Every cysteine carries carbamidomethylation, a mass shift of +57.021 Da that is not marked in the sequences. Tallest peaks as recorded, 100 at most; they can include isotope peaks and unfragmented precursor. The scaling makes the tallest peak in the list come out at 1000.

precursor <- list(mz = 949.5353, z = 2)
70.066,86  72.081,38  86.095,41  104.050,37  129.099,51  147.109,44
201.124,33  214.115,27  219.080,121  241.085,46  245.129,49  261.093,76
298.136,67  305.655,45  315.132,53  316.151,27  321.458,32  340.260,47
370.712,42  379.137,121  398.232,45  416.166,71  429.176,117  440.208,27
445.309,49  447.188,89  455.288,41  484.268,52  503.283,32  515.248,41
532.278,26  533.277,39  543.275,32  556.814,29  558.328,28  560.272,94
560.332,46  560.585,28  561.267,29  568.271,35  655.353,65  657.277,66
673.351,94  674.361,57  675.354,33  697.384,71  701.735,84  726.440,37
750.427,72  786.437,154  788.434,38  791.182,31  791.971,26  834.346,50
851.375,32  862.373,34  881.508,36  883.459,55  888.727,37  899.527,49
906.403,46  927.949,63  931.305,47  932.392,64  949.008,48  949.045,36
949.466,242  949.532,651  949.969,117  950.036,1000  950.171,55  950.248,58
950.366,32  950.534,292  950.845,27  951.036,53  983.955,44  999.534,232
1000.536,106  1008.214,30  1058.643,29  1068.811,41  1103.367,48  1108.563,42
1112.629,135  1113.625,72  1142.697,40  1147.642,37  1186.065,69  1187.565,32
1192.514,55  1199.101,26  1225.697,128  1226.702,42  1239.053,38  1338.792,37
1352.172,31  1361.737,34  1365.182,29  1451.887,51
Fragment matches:
  950.036 p++ isotope
  949.532 p++
  999.534 y9
  786.437 b7
  1112.629 y10
  1225.697 y11
  429.176 b4-H2O
  1000.536 y9 isotope
  560.272 b5
  673.351 b6
  447.188 b4
  70.066 immonium P
  1113.625 y10 isotope
  298.136 b3-H2O
  655.353 b6-H2O
  674.361 b6 isotope
  1451.887 y13
  445.309 y4
  899.527 b8
  560.332 y5
  1226.702 y11 isotope
  86.095 immonium L/I
  72.081 immonium V
  788.434 y7
  104.050 immonium M
  726.440 y13++
  1338.792 y12
  881.508 b8-H2O
  201.124 a2
  556.814 y10++
  440.208 PNEV internal
  316.151 b3
  791.971 y14++
  532.278 a5
Putative peptide: DLSMILLLPNEVDGLKK
Probability: 99%
Alternative assignments: -
Mods: none | Molecular formula: C85H148N20O26S | Calculated monoisotopic mass: 1897.0594 Da | Precursor mass error: -1.8 ppm | Bond coverage: 9 of 16 | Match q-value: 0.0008 | Source protein: Serpin domain-containing protein (LOC100051301, F6WFZ5) | Residues: 239-255 | Organism: Equus caballus

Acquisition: The sample was taken from Equus caballus. The sample was digested using trypsin. Fragmentation technique: CID.